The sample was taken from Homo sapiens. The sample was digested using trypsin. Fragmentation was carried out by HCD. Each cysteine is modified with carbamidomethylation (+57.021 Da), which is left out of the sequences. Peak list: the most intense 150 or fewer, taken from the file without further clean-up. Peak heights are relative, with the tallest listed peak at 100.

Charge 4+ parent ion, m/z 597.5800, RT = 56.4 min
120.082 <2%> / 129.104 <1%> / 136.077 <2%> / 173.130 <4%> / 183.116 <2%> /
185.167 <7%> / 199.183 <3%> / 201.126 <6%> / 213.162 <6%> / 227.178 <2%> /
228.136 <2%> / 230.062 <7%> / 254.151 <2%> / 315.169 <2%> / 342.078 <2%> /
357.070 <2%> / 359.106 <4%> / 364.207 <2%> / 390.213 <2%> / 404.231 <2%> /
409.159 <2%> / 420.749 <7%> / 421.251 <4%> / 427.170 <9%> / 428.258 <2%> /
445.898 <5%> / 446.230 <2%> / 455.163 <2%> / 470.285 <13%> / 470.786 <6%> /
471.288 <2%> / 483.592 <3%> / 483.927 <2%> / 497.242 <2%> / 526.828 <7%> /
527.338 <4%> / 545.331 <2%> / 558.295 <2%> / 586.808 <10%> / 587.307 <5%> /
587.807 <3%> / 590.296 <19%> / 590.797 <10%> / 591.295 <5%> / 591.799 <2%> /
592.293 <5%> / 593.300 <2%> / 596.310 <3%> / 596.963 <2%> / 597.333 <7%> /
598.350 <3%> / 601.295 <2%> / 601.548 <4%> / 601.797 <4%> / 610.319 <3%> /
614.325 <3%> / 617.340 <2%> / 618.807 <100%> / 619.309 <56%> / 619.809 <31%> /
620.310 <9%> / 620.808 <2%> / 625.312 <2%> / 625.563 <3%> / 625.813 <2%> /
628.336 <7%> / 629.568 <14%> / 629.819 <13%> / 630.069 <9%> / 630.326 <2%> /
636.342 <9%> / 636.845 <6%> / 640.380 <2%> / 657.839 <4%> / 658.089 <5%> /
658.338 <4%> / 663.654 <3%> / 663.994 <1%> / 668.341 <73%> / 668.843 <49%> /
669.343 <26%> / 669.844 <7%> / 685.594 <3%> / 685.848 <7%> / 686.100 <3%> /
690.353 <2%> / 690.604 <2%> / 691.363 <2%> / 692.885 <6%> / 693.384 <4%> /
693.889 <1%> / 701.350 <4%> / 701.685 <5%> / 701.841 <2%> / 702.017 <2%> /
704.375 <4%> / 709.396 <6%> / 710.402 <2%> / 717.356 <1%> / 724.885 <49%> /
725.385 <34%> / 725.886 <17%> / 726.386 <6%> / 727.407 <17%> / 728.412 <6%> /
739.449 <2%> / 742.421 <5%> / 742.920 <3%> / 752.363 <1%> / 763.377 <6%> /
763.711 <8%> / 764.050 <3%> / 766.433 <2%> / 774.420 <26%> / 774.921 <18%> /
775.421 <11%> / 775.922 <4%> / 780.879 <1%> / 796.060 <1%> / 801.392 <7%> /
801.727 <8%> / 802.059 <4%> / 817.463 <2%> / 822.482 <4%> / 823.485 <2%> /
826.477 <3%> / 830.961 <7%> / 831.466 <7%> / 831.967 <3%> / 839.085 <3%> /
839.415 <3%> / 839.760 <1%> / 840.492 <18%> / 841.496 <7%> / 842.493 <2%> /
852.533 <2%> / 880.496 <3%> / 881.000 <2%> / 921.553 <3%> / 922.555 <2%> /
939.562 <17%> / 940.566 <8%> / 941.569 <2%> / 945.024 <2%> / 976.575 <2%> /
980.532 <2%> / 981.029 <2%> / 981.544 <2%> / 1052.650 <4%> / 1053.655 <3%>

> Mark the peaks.
404.231	y3 +TQR
592.293	y5 +GM
691.363	y6 +V
590.296	y10²⁺
618.807	y11²⁺ +G
668.341	y12²⁺ +V
445.898	y12³⁺
724.885	y13²⁺ +L
483.592	y13³⁺
774.420	y14²⁺ +V
830.961	y15²⁺ +I
880.496	y16²⁺ +V
945.024	y17²⁺ +E
980.532	y18²⁺ +A
201.126	b2 +LS
428.258	b5 +AGV
628.336	b7 +AE
727.407	b8 +V
840.492	b9 +I
939.562	b10 +V
1052.650	b11 +L
558.295	y10-CH4SO²⁺
586.808	y11-CH4SO²⁺
636.342	y12-CH4SO²⁺
692.885	y13-CH4SO²⁺
742.421	y14-CH4SO²⁺
183.116	b2-H2O
254.151	b3-H2O
709.396	b8-H2O
822.482	b9-H2O
921.553	b10-H2O
173.130	a2
185.167	internal VI-CO
213.162	internal VI
228.136	internal AGV
315.169	internal SAGV
446.230	y12³⁺ iso1
483.927	y13³⁺ iso1
587.307	y11-CH4SO²⁺ iso1
587.807	y11-CH4SO²⁺ iso2
590.797	y10²⁺ iso1
591.295	y10²⁺ iso2
591.799	y10²⁺ iso3
593.300	y5 iso1
619.309	y11²⁺ iso1
619.809	y11²⁺ iso2
620.310	y11²⁺ iso3
636.845	y12-CH4SO²⁺ iso1
668.843	y12²⁺ iso1
669.343	y12²⁺ iso2
669.844	y12²⁺ iso3
693.384	y13-CH4SO²⁺ iso1
693.889	y13-CH4SO²⁺ iso2
710.402	b8-H2O iso1
725.385	y13²⁺ iso1
725.886	y13²⁺ iso2
726.386	y13²⁺ iso3
728.412	b8 iso1
742.920	y14-CH4SO²⁺ iso1
774.921	y14²⁺ iso1
775.421	y14²⁺ iso2
775.922	y14²⁺ iso3
823.485	b9-H2O iso1
831.466	y15²⁺ iso1
831.967	y15²⁺ iso2
841.496	b9 iso1
842.493	b9 iso2
881.000	y16²⁺ iso1
922.555	b10-H2O iso1
940.566	b10 iso1
941.569	b10 iso2
981.029	y18²⁺ iso1
1053.655	b11 iso1

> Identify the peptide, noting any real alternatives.
LSAGVAEVIVLVGGRQM[+15.9949]VGMTQR (0.99)

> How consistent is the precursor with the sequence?
Calculated m/z 597.5779 implies an error of +3.5 ppm.